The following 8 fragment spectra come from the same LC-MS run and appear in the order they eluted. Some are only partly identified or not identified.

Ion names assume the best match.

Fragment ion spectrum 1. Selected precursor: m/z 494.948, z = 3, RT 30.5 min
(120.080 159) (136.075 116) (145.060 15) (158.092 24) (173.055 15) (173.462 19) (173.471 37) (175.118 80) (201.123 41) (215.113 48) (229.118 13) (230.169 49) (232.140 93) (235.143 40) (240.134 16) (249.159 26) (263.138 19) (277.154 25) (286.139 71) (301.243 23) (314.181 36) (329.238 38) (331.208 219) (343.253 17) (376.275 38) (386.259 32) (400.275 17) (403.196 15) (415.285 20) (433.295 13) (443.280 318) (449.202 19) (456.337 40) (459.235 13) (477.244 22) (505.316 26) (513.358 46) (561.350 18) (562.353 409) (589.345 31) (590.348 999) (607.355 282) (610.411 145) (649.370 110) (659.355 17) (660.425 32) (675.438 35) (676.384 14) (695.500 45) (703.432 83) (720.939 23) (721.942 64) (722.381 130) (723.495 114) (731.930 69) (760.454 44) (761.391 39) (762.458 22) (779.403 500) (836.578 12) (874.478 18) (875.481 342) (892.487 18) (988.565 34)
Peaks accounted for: 175.12 = y1, 232.14 = y2, 331.21 = y3, 607.36 = y5, 722.38 = y6, 779.40 = y7, 892.49 = y8, 329.24 = b1, 386.26 = b2, 443.28 = b3, 590.35 = b4, 703.43 = b5, 760.45 = b6, 875.48 = b7, 988.57 = b8, 158.09 = y1-NH3, 215.11 = y2-NH3, 314.18 = y3-NH3, 477.24 = y4-NH3, 761.39 = y7-H2O, 874.48 = y8-H2O, 301.24 = a1, 415.29 = a3, 562.35 = a4, 675.44 = a5, 145.06 = internal-GD-CO, 173.06 = internal-GD, 201.12 = internal-DL-CO, 229.12 = internal-DL, 235.14 = internal-YV-CO, 249.16 = internal-LY-CO, 263.14 = internal-YV, 277.15 = internal-LY, 286.14 = internal-IGD, 449.20 = internal-GDLY, 120.08 = immonium F, 136.08 = immonium Y, 230.17 = whole tag
Proposed peptides: {"[+229.1629]-VGGFIGDLYVGR at M+1": "99%"}
Formula: C66[13C]4H109N16[15N]O18 | Cleavages seen: 11 of 11 | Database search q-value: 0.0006 | Neutral mass: 1481.822 Da (M+1 peak)

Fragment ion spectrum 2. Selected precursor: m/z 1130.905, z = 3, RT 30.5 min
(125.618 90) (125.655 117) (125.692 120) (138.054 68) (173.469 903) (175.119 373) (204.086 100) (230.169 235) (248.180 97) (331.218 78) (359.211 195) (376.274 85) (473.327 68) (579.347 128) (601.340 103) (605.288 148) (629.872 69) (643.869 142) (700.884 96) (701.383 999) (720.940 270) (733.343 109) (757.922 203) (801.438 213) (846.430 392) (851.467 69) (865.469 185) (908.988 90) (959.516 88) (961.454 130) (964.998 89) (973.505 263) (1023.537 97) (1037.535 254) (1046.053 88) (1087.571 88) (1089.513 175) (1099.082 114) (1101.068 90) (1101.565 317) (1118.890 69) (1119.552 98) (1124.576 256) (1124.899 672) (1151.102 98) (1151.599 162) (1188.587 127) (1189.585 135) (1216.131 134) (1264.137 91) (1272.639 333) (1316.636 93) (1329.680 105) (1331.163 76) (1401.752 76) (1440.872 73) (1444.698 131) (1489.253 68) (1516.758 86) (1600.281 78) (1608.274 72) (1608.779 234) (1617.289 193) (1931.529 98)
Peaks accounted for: 175.12 = y1, 605.29 = y5, 733.34 = y6, 846.43 = y7, 961.45 = y8, 1089.51 = y9, 1188.59 = y10, 1316.64 = y11, 1444.70 = y12, 1331.16 = y21^2, 359.21 = b1, 601.34 = b3, 579.35 = b6^2, 643.87 = b7^2, 1401.75 = b8, 701.38 = b8^2, 757.92 = b9^2, 801.44 = b10^2, 865.47 = b11^2, 908.99 = b12^2, 973.51 = b13^2, 1037.54 = b14^2, 1101.57 = b15^2, 1151.10 = b16^2, 1272.64 = b18^2, 965.00 = b13-NH3^2, 1264.14 = b18-NH3^2, 331.22 = a1, 1124.58 = p-H2O^3, 1124.90 = p-NH3^3, 230.17 = whole tag, 1151.60 = b16^2+i, 1189.59 = y10+i
Proposed peptides: {"[+229.1629]-ELEQAK[+229.1629]EDLSQSEQQVQDLQSEVDR at M+1": "99%"}
Formula: C135[13C]8H235N37[15N]2O55 | Cleavages seen: 19 of 24 | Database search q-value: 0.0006 | Neutral mass: 3389.693 Da (M+1 peak)

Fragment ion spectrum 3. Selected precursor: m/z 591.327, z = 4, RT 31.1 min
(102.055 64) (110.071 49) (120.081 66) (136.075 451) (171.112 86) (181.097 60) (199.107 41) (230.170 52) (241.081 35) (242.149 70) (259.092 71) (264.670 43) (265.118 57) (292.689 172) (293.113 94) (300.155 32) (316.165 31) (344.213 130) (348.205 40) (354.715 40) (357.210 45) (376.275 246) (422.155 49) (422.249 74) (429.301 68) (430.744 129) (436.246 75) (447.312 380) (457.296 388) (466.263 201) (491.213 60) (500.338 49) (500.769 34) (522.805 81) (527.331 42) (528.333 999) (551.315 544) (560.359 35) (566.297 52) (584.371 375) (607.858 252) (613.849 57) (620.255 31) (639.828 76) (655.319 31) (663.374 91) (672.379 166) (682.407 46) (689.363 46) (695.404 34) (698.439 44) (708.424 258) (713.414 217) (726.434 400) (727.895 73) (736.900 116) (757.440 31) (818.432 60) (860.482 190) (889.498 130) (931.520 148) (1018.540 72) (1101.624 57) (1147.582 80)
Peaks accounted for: 376.28 = y1, 447.31 = y2, 584.37 = y3, 292.69 = y3^2, 713.41 = y4, 357.21 = y4^2, 860.48 = y5, 430.74 = y5^2, 931.52 = y6, 466.26 = y6^2, 522.81 = y7^2, 1101.62 = y8, 551.32 = y8^2, 607.86 = y9^2, 672.38 = y10^2, 736.90 = y11^2, 818.43 = y12^2, 344.21 = b1, 457.30 = b2, 528.33 = b3, 726.43 = b5, 889.50 = b6, 1018.54 = b7, 1147.58 = b8, 695.40 = y4-H2O, 348.21 = y4-H2O^2, 663.37 = y10-H2O^2, 727.90 = y11-H2O^2, 708.42 = b5-H2O, 429.30 = a2, 500.34 = a3, 698.44 = a5, 171.11 = internal-LG, 181.10 = internal-PT-H2O, 199.11 = internal-PT, 241.08 = internal-EE-H2O, 242.15 = internal-GLA, 259.09 = internal-EE, 265.12 = internal-TY, 293.11 = internal-YE, 300.16 = internal-ELG, 422.16 = internal-YEE, 491.21 = internal-PTYE, 620.26 = internal-PTYEE, 102.06 = immonium E, 110.07 = immonium H, 120.08 = immonium F, 136.08 = immonium Y, 230.17 = whole tag
Proposed peptides: {"[+229.1629]-NLAPTYEELGLAFEHAK[+229.1629] at M+1": "99%"}
Formula: C103[13C]8H171N23[15N]2O31 | Cleavages seen: 15 of 16 | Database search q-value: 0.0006 | Neutral mass: 2361.279 Da (M+1 peak)

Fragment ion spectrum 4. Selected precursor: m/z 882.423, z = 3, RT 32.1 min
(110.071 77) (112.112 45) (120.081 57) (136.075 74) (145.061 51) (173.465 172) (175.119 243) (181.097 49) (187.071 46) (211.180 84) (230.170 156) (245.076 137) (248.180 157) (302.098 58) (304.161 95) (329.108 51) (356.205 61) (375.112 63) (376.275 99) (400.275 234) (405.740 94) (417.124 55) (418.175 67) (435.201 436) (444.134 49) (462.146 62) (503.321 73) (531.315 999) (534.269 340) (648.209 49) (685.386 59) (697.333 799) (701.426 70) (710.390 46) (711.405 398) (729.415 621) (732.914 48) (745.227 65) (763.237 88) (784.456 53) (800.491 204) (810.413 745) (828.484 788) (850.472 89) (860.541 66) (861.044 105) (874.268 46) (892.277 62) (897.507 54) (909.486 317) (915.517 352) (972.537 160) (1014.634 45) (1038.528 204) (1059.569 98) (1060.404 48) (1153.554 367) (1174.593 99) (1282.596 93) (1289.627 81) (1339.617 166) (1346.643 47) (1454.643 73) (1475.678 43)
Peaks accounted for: 175.12 = y1, 304.16 = y2, 435.20 = y3, 534.27 = y4, 697.33 = y5, 810.41 = y6, 909.49 = y7, 1038.53 = y8, 1153.55 = y9, 1282.60 = y10, 1339.62 = y11, 1454.64 = y12, 400.28 = b2, 531.32 = b3, 418.18 = y3-NH3, 503.32 = a3, 145.06 = internal-SG, 187.07 = internal-GE, 245.08 = internal-ED, 302.10 = internal-DGE, 375.11 = internal-GSDD, 417.12 = internal-DDGE, 136.08 = immonium Y, 230.17 = whole tag
Proposed peptides: {"[+229.1629]-GLMP[+15.9949]TVSGSDDGEDEVIYVMER at M+1": "55%", "[+229.1629]-GLM[+15.9949]PTVSGSDDGEDEVIYVMER at M+1": "35%"}
Neutral mass: 2644.247 Da (M+1 peak)

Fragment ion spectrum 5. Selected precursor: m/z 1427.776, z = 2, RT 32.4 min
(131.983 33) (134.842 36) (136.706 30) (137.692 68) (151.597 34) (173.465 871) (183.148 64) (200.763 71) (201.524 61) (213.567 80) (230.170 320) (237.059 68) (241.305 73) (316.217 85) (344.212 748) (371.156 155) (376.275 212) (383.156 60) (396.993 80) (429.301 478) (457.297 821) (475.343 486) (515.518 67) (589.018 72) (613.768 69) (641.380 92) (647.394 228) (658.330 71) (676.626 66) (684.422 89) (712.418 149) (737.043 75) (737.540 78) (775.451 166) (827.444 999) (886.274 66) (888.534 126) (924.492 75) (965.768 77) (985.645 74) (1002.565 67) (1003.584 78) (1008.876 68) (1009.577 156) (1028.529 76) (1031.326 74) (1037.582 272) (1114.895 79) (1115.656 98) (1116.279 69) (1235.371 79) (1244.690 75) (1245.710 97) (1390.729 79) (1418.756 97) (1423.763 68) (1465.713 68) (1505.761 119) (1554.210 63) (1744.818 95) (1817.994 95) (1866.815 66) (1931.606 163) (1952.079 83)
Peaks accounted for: 376.28 = y1, 475.34 = y2, 647.39 = y4, 775.45 = y5, 888.53 = y6, 1002.57 = y7, 1115.66 = y8, 1244.69 = y9, 1505.76 = y11, 344.21 = b1, 457.30 = b2, 641.38 = b4, 712.42 = b5, 827.44 = b6, 924.49 = b7, 1037.58 = b8, 316.22 = a1, 429.30 = a2, 684.42 = a5, 1418.76 = p-NH3^2, 371.16 = internal-PSAD, 230.17 = whole tag
Proposed peptides: {"[+229.1629]-NIPSADPIPTLTC[+57.0215]ELNLQGDVK[+229.1629] at M+1": "99%"}
Formula: C119[13C]8H211N29[15N]2O40S | Cleavages seen: 16 of 21 | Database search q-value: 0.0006 | Neutral mass: 2853.537 Da (M+1 peak)

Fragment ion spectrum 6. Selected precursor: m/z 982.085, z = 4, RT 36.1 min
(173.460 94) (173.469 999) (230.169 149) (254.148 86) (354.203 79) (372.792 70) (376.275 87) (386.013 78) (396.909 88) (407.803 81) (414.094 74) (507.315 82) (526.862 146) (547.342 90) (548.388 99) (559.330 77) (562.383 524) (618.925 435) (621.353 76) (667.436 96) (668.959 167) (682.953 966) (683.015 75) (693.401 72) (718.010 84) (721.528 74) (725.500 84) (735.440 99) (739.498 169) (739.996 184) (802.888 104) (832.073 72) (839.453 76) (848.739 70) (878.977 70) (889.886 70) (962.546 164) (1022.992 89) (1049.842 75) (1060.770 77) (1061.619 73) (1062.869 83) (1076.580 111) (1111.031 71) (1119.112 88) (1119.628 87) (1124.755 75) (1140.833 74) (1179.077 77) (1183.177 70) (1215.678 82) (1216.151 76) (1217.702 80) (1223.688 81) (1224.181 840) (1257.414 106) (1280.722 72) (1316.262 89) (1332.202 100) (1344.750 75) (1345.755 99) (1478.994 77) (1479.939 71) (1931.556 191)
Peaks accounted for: 376.28 = y1, 507.32 = y2, 621.35 = y3, 962.55 = y6, 1061.62 = y7, 1217.70 = y9, 1119.11 = y16^2, 1224.18 = y18^2, 1280.72 = y19^2, 1344.75 = y20^2, 526.86 = b6^2, 562.38 = b7^2, 618.93 = b8^2, 682.95 = b9^2, 739.50 = b10^2, 1215.68 = y18-NH3^2, 230.17 = whole tag, 740.00 = b10^2+i
Proposed peptides: {"[+229.1629]-LK[+229.1629]IPAAAIQIPIGAEK[+229.1629]EFEGVVDIINMK[+229.1629] at M+1": "90%"}
Formula: C170[13C]16H311N37[15N]4O47S | Cleavages seen: 12 of 27 | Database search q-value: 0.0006 | Neutral mass: 3924.311 Da (M+1 peak)

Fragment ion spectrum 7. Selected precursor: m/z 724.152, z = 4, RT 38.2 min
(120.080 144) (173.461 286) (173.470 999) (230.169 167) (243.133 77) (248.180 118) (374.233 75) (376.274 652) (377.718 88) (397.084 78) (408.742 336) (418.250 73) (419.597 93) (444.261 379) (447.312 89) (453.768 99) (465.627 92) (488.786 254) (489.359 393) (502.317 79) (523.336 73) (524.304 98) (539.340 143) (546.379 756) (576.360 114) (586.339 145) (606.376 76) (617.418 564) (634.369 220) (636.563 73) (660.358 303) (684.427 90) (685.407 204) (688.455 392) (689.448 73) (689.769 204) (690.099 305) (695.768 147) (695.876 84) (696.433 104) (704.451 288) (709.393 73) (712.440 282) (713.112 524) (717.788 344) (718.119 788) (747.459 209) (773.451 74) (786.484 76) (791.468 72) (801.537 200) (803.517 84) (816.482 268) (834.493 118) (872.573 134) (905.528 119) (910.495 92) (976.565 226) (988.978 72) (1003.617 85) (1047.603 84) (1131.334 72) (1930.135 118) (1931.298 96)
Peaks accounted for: 376.27 = y1, 489.36 = y2, 546.38 = y3, 617.42 = y4, 688.46 = y5, 801.54 = y6, 872.57 = y7, 1003.62 = y8, 502.32 = y8^2, 634.37 = b4, 747.46 = b5, 834.49 = b6, 905.53 = b7, 976.57 = b8, 1047.60 = b9, 816.48 = b6-H2O, 606.38 = a4, 120.08 = immonium F, 230.17 = whole tag
Proposed peptides: {"[+229.1629]-AVSFLSAAASNAAEIEQMALAAGLK[+229.1629] at M+1": "98%"}
Formula: C122[13C]8H216N30[15N]2O39S | Cleavages seen: 14 of 24 | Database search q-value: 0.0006 | Neutral mass: 2892.579 Da (M+1 peak)

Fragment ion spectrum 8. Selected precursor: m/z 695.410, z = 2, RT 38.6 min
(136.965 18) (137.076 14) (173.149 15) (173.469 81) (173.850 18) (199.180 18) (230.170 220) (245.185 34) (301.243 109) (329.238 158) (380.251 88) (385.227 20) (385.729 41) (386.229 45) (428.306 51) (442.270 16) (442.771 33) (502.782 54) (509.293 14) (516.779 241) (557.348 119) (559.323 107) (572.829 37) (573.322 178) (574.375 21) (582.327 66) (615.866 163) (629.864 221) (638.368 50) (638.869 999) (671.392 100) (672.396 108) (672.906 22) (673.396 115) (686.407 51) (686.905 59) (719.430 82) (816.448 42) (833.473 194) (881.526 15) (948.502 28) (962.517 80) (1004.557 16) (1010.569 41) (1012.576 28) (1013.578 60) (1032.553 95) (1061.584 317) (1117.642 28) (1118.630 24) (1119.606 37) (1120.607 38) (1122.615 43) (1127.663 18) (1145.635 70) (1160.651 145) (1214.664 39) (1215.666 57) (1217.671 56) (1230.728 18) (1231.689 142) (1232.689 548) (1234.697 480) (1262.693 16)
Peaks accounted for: 245.19 = y2, 509.29 = y4, 719.43 = y6, 833.47 = y7, 962.52 = y8, 1061.58 = y9, 329.24 = b1, 428.31 = b2, 557.35 = b3, 671.39 = b4, 881.53 = b6, 1032.55 = b7, 1145.64 = b8, 816.45 = y7-NH3, 301.24 = a1, 1004.56 = a7, 1117.64 = a8, 686.41 = p-H2O^2, 230.17 = whole tag, 686.91 = p-H2O^2+i
Proposed peptides: {"[+229.1629]-VVENPLELLL and a sodium ion in place of a proton (+21.982 Da), position not fixed by the fragments": "90%"}
Neutral mass: 1388.805 Da

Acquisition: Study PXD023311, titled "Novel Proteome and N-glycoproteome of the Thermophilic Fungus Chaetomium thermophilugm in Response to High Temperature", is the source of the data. Taxonomy: Thermochaetoides thermophila. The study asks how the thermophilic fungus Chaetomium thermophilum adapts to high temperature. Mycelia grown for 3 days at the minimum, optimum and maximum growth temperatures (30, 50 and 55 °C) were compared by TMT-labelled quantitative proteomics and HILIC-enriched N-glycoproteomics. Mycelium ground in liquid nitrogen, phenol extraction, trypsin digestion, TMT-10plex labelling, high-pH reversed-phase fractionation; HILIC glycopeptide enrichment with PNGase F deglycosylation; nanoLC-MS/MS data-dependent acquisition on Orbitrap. Sample details: strain: CGMCC 3.17990; material: mycelium; medium: CCM medium; time: 3 days growth; temperature: 30, 50 and 55 °C mixed in one TMT set; fraction: 2. Cleavage enzyme: trypsin. How were the spectra acquired? On Q Exactive Plus, using HCD.